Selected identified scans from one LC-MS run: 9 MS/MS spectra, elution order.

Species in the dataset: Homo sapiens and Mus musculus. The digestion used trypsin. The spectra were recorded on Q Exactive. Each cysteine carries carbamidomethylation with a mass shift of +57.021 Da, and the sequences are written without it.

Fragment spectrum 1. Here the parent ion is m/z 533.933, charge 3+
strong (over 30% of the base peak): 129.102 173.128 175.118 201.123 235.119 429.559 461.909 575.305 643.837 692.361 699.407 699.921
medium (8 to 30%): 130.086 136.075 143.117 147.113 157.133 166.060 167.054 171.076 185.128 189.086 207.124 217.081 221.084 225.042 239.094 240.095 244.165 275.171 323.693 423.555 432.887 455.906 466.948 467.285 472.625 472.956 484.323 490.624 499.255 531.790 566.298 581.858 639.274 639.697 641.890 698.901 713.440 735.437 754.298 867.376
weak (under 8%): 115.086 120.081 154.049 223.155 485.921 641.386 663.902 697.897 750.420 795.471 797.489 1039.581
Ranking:
1. SEPHSLSSEALMRR [0.90]
Order taken from the database: S1-E2, L6-E9, A10-R13
Matched peaks:
* 575.31 = y10^2
* 692.36 = y12^2
* 429.56 = y11^3
* 175.12 = y1
* 461.91 = y12^3
* 643.84 = y11^2
* 189.09 = a2
* 531.79 = y9^2
* 217.08 = b2
* 566.30 = y10-H2O^2
* 323.69 = y5^2

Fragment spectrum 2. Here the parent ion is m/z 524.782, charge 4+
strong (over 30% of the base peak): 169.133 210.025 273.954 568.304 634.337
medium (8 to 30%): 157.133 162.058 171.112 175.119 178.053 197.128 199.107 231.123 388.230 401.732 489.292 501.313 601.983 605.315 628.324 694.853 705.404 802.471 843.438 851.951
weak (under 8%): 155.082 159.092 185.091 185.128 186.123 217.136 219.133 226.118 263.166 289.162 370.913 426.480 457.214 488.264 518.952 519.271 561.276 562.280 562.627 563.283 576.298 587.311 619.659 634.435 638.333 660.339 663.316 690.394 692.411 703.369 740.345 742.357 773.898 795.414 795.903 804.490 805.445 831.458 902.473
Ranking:
1. ALGKHPVSCKDTPGFIVNR [0.99]
Order taken from the database: A1-L2, G3-K4, P6-T12, G14-F15
Matched peaks:
* 388.23 = y3
* 157.13 = a2
* 501.31 = y4
* 705.40 = y6
* 489.29 = b5-H2O
* 175.12 = y1
* 401.73 = y7^2
* 185.13 = b2
* 795.41 = y14^2
* 289.16 = y2
* 576.30 = y15^3

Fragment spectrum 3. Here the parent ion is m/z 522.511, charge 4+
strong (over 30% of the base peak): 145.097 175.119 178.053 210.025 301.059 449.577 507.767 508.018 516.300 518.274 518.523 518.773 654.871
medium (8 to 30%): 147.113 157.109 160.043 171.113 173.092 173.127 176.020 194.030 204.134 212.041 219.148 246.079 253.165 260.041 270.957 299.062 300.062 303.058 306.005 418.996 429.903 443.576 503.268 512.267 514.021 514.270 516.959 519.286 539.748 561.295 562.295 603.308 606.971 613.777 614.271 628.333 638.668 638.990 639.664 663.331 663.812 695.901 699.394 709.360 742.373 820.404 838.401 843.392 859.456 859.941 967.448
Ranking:
1. TAKGEKFVMQEEFSRDGK [0.90]
Order taken from the database: T1-A2, K3-V8, M9-Q10, S14-D16
Matched peaks:
* 145.10 = a2
* 204.13 = y2
* 709.36 = y6
* 147.11 = y1
* 967.45 = y8
* 613.78 = y10^2
* 638.99 = y16^3
* 838.40 = y7
* 539.75 = y9-NH3^2
* 173.09 = b2
* 562.30 = y5

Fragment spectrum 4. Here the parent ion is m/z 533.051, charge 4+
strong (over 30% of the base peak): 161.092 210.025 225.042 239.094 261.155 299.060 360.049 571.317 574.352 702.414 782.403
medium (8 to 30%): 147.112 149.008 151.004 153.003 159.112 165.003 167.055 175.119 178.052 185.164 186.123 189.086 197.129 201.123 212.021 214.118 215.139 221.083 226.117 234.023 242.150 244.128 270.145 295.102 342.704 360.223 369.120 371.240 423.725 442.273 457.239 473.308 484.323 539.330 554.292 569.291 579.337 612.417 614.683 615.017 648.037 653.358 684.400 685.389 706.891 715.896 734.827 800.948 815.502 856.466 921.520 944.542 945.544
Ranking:
1. TSVIQGIHTDHNTLKLVPR [0.99]
Order taken from the database: T1-S2, I4-Q5, G6-I7, H8-D10, H11-L14, V17-P18
Matched peaks:
* 161.09 = a2
* 615.02 = y16^3+i
* 715.90 = y12^2
* 186.12 = y3^2
* 856.47 = y15-NH3^2
* 614.68 = y16^3
* 612.42 = y5
* 189.09 = b2
* 800.95 = y14^2
* 539.33 = y9^2
* 484.32 = y4
* 569.29 = b6-NH3
* 270.15 = b3-H2O
* 175.12 = y1
* 706.89 = y12-H2O^2
* 921.52 = y16^2
* 371.24 = y3

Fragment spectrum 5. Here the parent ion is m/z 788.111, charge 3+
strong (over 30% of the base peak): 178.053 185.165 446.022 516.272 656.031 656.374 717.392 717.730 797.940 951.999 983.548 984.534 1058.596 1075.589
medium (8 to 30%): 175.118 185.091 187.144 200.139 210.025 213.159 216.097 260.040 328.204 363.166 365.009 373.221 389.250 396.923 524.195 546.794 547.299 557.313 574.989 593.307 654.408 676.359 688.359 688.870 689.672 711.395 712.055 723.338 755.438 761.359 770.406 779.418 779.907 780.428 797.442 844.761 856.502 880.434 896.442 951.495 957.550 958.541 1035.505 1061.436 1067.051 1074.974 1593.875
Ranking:
1. VIPSPFKHADIVTTTTHKTLR [0.99]
Order taken from the database: V1-I2, P3-S4, P5-K7, H8-D10, I11-V12, H17-K18, T19-L20
Matched peaks:
* 717.73 = y19^3+i
* 185.17 = a2
* 1075.59 = y19^2
* 717.39 = y19^3
* 983.55 = y17^2
* 1058.60 = y9
* 797.94 = y14^2+i
* 797.44 = y14^2
* 1593.88 = y14
* 213.16 = b2
* 175.12 = y1
* 654.41 = y5
* 957.55 = y8
* 856.50 = y7
* 557.31 = int. PSPFK
* 373.22 = int. PFK
* 389.25 = y3
* 546.79 = b10^2

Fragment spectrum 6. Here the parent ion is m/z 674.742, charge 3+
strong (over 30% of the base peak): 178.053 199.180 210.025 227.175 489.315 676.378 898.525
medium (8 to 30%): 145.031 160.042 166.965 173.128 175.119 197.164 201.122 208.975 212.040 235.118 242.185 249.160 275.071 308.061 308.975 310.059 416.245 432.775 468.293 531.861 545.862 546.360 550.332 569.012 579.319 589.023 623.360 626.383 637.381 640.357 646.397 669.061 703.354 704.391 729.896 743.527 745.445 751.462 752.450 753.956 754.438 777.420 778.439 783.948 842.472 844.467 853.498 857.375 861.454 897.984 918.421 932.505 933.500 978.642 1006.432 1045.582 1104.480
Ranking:
1. ILLKKFPHLAEAQKSSLV [0.90]
Order taken from the database: L3-F6, P7-H8, E11-Q13, K14-V18
Matched peaks:
* 199.18 = a2
* 227.18 = b2
* 489.32 = b8^2
* 898.53 = y16^2
* 546.36 = b9^2+i
* 637.38 = b11-NH3^2
* 745.45 = b13^2
* 932.51 = y9
* 545.86 = b9^2
* 1045.58 = y10
* 743.53 = b6
* 861.45 = y8
* 669.06 = prec-NH3^3
* 640.36 = y12^2

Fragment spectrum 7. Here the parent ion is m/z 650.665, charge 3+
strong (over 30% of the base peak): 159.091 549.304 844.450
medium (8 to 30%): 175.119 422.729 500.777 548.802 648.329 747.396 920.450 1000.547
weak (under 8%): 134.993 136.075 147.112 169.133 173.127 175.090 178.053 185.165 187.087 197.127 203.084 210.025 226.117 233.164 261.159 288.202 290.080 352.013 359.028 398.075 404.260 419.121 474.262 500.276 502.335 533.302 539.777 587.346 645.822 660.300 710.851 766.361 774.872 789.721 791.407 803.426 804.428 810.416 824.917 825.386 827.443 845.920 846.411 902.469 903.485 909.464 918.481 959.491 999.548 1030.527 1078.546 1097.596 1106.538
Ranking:
1. FLKLCEEWPVDETKR [0.99]
Order taken from the database: F1-L2, K3-L4, C5-E6, T13-K14
Matched peaks:
* 844.45 = y7
* 159.09 = imm(W)
* 422.73 = y7^2
* 648.33 = y5
* 747.40 = y6
* 175.12 = y1
* 920.45 = b7
* 233.16 = a2
* 1106.54 = b8
* 533.30 = y4
* 404.26 = y3
* 791.41 = b6
* 419.12 = int. CEE
* 502.34 = b4
* 1030.53 = y8
* 261.16 = b2

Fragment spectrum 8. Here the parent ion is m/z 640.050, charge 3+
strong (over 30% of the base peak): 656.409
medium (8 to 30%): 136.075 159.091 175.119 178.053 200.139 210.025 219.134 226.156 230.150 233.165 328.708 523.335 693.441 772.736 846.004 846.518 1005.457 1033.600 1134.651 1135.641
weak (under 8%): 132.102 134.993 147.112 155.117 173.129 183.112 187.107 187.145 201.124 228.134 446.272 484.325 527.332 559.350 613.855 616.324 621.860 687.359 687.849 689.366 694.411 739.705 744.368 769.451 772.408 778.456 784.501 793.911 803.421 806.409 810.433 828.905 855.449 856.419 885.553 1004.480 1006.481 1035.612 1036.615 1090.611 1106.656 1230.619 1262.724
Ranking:
1. NIPRLVPGWTKPITIGR [0.99]
Order taken from the database: N1-I2, P3-V6, P7-W9, T14-G16
Matched peaks:
* 656.41 = y6
* 200.14 = a2
* 1134.65 = b10
* 846.00 = y15^2
* 159.09 = imm(W)
* 693.44 = b6
* 1033.60 = b9
* 175.12 = y1
* 328.71 = y6^2
* 226.16 = int. KP
* 230.15 = int. TK
* 784.50 = y7
* 228.13 = b2
* 885.55 = y8
* 1262.72 = b11
* 446.27 = y4
* 559.35 = y5
* 778.46 = b14-H2O^2

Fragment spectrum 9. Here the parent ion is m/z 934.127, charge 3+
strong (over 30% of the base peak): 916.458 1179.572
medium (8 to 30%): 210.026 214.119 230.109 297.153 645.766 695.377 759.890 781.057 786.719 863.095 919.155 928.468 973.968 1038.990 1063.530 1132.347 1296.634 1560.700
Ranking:
1. AAATQPDAKDTPDEPWAFPAREFLR [0.90]
Order taken from the database: T4-Q5, P6-K9, T11-D13, P15-R25
Matched peaks:
* 1179.57 = y20^2
* 916.46 = y15^2
* 759.89 = y12^2
* 928.47 = prec-NH3^3
* 973.97 = y16^2
* 695.38 = y11^2
* 297.15 = b4-H2O
* 214.12 = b3